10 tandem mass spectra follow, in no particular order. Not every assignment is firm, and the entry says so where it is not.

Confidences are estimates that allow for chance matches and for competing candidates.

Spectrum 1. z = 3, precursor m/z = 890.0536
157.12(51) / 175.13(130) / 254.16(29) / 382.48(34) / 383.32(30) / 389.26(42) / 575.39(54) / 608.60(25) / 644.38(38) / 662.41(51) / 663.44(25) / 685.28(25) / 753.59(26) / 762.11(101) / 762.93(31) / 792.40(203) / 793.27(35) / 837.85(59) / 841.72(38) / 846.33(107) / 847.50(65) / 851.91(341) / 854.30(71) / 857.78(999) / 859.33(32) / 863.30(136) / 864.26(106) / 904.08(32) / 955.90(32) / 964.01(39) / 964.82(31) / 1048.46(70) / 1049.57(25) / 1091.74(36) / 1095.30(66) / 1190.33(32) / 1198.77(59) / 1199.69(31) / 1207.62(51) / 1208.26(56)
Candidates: {"RPKPERPPSTSSSDS[Phospho]DSDSGEVDR": "25%", "RPKPERPPSTSSSDSDSDS[Phospho]GEVDR": "20%", "RPKPERPPSTSSSDSDS[Phospho]DSGEVDR": "10%", "RPKPERPPSTSSS[Phospho]DSDSDSGEVDR": "10%", "other": "35%"}
Fragment matches, taking the likeliest candidate:
175.13  y1
389.26  y3
575.39  y5
662.41  y6
254.16  b2
382.48  b3
1190.33  b22^2
157.12  y1-18
644.38  y6-18
846.33  y8-18
1048.46  y10-98
904.08  y18-98^2
1207.62  y23-98^2
854.30  b16-98^2
1091.74  b21-98^2
1198.77  b23-98^2
762.11  b14^2 or y14^2
857.78  parent-98^3
663.44  y6 M+1
847.50  y8-18 M+1
1049.57  y10-98 M+1

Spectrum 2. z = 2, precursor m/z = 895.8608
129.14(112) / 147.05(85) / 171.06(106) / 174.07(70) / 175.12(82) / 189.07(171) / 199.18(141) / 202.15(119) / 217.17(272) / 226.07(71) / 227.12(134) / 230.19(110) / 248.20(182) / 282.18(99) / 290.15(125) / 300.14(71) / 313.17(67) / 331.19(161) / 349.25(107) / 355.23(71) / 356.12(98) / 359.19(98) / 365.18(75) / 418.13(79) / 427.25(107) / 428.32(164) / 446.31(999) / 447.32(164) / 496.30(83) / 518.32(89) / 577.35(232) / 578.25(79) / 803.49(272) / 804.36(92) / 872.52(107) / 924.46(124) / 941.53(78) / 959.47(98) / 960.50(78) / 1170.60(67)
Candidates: {"SENSSTQSS[Phospho]PEMPTTK": "85%", "SENSSTQS[Phospho]SPEMPTTK": "10%"}
Fragment matches, taking the likeliest candidate:
147.05  y1
248.20  y2
349.25  y3
446.31  y4
577.35  y5
803.49  y7
217.17  b2
331.19  b3
418.13  b4
129.14  y1-18
230.19  y2-18
428.32  y4-18
872.52  y8-98
959.47  y9-98
199.18  b2-18
313.17  b3-18
189.07  a2
447.32  y4 M+1

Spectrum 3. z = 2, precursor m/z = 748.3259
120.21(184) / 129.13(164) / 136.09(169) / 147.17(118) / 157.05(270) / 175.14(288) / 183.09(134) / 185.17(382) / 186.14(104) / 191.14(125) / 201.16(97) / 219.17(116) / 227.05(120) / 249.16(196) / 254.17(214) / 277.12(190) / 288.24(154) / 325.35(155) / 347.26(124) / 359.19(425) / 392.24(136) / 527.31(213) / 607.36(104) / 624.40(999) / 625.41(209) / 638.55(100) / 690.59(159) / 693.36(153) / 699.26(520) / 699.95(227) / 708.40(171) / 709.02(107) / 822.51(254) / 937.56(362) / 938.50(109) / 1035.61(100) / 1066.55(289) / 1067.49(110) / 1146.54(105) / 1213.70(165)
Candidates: {"LAFEDES[Phospho]PPAPSR": "99%"}
Fragment matches:
175.14  y1
359.19  y3
527.31  y5
624.40  y6
185.17  b2
693.36  y7-98
347.26  y7-98^2
822.51  y8-98
937.56  y9-98
1066.55  y10-98
1146.54  y10-18
1213.70  y11-98
157.05  y1-18 or a2
607.36  y6-17 or y11-98^2
699.26  parent-98^2
120.21  Imm-F
625.41  y6 M+1
938.50  y9-98 M+1
1067.49  y10-98 M+1

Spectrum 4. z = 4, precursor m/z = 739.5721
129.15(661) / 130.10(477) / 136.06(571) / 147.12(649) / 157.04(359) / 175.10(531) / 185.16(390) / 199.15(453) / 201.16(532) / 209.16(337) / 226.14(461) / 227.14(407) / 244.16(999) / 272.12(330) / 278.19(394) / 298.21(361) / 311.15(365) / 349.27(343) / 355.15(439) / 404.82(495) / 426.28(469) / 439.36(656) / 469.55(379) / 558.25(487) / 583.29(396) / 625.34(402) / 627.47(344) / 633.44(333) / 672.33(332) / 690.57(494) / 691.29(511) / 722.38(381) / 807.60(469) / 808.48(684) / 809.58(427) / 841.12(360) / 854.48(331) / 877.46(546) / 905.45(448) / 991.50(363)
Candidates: not identified

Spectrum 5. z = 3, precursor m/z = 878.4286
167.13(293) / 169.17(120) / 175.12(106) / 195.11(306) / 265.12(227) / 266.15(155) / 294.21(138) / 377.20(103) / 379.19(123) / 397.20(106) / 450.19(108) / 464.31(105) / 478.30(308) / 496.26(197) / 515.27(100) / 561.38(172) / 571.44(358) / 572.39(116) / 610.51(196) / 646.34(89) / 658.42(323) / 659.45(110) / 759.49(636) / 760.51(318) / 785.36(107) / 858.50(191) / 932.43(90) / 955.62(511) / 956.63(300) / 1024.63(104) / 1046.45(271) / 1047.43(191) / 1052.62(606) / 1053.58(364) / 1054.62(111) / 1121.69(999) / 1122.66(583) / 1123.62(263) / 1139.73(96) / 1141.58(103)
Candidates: unknown

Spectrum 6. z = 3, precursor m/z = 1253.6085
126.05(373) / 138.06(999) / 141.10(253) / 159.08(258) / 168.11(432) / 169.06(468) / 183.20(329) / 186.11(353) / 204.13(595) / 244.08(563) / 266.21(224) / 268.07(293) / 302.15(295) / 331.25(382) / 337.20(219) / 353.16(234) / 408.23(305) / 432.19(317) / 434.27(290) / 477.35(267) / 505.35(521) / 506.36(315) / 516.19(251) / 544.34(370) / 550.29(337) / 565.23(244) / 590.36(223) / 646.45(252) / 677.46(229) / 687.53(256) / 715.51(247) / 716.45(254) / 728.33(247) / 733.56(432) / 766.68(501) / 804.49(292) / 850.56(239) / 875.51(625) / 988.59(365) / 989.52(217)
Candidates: unidentified

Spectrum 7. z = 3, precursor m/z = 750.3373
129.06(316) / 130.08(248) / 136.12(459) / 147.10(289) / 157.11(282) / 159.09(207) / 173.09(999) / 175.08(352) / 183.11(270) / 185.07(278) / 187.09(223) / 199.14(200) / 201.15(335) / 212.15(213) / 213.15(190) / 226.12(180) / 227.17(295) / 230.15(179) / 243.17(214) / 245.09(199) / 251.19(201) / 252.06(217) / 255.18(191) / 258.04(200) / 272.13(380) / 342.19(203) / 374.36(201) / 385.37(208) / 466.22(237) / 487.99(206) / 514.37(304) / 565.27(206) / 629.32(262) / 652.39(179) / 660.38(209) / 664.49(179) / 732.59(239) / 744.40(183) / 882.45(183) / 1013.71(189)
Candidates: {"SLEETLHNVDLSS[Phospho]DDELPR": "45%", "SLEETLHNVDLS[Phospho]SDDELPR": "40%", "SLEET[Phospho]LHNVDLSSDDELPR": "5%"}
Fragment matches, taking the likeliest candidate:
175.08  y1
272.13  y2
385.37  y3
514.37  y4
629.32  y5
744.40  y6
201.15  b2
157.11  y1-18
255.18  y2-17
183.11  b2-18
173.09  a2

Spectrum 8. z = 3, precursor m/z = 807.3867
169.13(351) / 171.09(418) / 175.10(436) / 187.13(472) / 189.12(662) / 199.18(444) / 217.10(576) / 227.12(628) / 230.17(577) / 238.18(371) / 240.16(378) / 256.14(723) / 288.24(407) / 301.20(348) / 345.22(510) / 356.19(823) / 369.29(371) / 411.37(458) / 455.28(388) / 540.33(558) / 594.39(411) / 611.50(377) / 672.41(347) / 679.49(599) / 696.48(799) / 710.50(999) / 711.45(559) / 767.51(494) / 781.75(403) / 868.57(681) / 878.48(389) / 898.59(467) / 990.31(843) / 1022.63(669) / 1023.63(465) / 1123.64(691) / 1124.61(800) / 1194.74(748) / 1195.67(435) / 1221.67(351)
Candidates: no confident match

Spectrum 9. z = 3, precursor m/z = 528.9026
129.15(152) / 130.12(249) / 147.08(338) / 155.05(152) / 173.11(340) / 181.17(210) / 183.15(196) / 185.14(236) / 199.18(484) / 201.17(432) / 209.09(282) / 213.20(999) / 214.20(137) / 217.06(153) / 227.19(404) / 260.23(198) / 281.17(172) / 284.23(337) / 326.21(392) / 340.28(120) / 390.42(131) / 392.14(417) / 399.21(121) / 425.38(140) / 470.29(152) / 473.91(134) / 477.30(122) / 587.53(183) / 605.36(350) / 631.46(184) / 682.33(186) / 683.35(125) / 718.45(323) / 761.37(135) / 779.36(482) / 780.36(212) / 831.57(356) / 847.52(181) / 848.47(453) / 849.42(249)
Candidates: {"EALPDLPS[Phospho]PDADHK": "99%"}
Fragment matches:
147.08  y1
284.23  y2
399.21  y3
470.29  y4
682.33  y6
425.38  y7^2
473.91  y8^2
201.17  b2
129.15  y1-18
130.12  y1-17
183.15  b2-18
718.45  b7-18
173.11  a2

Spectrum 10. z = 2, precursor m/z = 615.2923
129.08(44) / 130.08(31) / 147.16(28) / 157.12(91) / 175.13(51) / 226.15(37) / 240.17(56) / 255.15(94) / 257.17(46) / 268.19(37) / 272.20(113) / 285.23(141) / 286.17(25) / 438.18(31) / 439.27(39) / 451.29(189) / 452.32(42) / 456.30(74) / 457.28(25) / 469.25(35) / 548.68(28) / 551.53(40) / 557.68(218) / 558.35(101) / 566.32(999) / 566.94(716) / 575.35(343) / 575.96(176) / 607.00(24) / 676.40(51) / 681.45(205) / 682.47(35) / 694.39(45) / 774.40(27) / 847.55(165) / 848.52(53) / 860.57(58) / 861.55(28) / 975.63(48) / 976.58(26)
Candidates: {"RQPS[Phospho]PQPSPR": "98%"}
Fragment matches:
175.13  y1
272.20  y2
456.30  y4
681.45  y6
285.23  b2
774.40  b6
157.12  y1-18
255.15  y2-17
439.27  y4-17
847.55  y8-98
975.63  y9-98
268.19  b2-17
451.29  b4-98
676.40  b6-98
860.57  b8-98
129.08  a1
257.17  a2
566.32  parent-98^2
452.32  b4-98 M+1
457.28  y4 M+1
682.47  y6 M+1
861.55  b8-98 M+1
976.58  y9-98 M+1

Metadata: Sample source (organism): Mus musculus. The measurements were made on Orbitrap Fusion Lumos. Fragment m/z values are accurate only to about 0.5.